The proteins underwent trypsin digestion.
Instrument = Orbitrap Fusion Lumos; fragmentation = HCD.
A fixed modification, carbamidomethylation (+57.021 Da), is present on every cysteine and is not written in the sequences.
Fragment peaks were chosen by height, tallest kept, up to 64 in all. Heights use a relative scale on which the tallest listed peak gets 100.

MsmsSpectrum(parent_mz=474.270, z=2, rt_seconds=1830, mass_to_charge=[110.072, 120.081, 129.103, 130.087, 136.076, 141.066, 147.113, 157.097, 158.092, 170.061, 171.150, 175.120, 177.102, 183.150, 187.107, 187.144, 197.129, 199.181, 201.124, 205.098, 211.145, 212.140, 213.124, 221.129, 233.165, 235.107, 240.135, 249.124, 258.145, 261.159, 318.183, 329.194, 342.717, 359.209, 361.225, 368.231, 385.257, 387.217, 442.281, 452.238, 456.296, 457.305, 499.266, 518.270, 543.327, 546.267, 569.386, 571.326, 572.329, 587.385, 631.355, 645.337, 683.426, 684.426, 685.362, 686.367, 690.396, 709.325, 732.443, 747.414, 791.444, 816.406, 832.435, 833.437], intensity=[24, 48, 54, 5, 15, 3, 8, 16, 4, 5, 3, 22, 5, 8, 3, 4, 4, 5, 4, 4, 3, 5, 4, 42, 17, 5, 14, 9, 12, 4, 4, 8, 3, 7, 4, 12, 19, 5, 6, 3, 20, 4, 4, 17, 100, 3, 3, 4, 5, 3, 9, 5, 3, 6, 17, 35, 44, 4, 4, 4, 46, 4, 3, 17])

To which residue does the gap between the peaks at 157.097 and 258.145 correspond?
Gap 101.048: threonine (T), residue mass 101.048.

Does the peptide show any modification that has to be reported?
No, nothing to report.

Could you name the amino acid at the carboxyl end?
The residue is arginine (R).

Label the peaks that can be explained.
175.120 y1; 385.257 y3; 456.296 y4; 543.327 y5; 690.396 y6; 791.444 y7; 157.097 b2; 258.145 b3; 158.092 y1-NH3; 368.231 y3-NH3; 387.217 y7-H2O++; 240.135 b3-H2O; 129.103 a2; 183.150 PL-CO internal; 201.124 VT internal; 211.145 PL internal; 221.129 TF-CO internal; 235.107 FS internal; 249.124 TF internal; 120.081 F immonium

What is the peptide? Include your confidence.
  GVTFSAPLR (confident, 99%)

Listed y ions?
y1, y3, y4, y5, y6 and y7.